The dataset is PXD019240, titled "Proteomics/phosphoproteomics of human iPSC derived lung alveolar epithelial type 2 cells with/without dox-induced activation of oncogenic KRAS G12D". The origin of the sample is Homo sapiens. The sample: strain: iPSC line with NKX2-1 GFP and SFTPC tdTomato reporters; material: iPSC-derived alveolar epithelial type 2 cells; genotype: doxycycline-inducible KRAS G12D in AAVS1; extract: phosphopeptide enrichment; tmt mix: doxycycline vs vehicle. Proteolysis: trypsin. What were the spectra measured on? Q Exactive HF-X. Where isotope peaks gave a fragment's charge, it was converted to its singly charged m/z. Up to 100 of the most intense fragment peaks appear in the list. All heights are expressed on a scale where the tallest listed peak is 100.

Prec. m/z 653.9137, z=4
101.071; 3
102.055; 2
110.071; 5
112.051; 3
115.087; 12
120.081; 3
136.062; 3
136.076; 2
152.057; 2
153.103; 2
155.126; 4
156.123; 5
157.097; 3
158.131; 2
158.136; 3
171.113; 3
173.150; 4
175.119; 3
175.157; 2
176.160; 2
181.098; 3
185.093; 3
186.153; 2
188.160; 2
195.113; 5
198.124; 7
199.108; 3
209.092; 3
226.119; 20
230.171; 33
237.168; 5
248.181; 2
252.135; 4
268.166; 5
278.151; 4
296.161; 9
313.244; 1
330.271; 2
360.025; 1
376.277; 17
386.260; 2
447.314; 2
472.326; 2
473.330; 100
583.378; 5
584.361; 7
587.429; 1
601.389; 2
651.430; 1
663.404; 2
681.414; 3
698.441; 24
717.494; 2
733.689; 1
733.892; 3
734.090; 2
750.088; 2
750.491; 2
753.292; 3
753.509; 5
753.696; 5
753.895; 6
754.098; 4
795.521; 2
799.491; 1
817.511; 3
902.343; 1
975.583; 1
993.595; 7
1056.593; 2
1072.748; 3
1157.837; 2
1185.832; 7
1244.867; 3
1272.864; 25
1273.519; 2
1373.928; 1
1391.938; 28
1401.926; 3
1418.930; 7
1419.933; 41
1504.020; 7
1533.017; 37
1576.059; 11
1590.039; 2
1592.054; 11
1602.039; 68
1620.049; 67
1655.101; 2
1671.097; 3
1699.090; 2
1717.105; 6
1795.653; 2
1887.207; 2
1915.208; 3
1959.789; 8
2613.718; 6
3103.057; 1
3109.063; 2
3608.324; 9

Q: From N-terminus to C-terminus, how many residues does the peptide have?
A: The peptide is 15 residues long.

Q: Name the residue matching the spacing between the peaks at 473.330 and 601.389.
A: Gap of 128.059 observed, consistent with residue mass 128.059 for glutamine (Q).

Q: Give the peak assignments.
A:
  376.277 y1 +K[TMT6plex]
  473.330 y2 +P
  237.168 y2++
  601.389 y3 +Q
  698.441 y4 +P
  799.491 y5 +T
  993.595 y7 +PP
  587.429 b1 +[TMT6plex]-K[TMT6plex]
  1072.748 b3 +K[TMT6plex]Q
  1185.832 b4 +L
  1272.864 b5 +S
  1419.933 b6 +F
  1533.017 b7 +I
  1620.049 b8 +S
  1717.105 b9 +P
  1915.208 b11 +PT
  583.378 y3-H2O
  584.361 y3-NH3
  681.414 y4-NH3
  975.583 y7-H2O
  1401.926 b6-H2O
  1602.039 b8-H2O
  1699.090 b9-H2O
  1157.837 a4
  1244.867 a5
  1391.938 a6
  1592.054 a8
  1887.207 a11
  157.097 internal SP-CO
  171.113 internal PT-CO
  181.098 internal PT-H2O
  185.093 internal SP
  195.113 internal PP
  198.124 internal PQ-CO
  199.108 internal PT
  226.119 internal PQ
  278.151 internal PPT-H2O
  296.161 internal PPT
  101.071 imm. Q
  120.081 imm. F
  230.171 whole tag

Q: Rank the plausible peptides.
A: [TMT6plex]-K[TMT6plex]K[TMT6plex]QLSFISPPTPQPK[TMT6plex]
Certainty: 0.99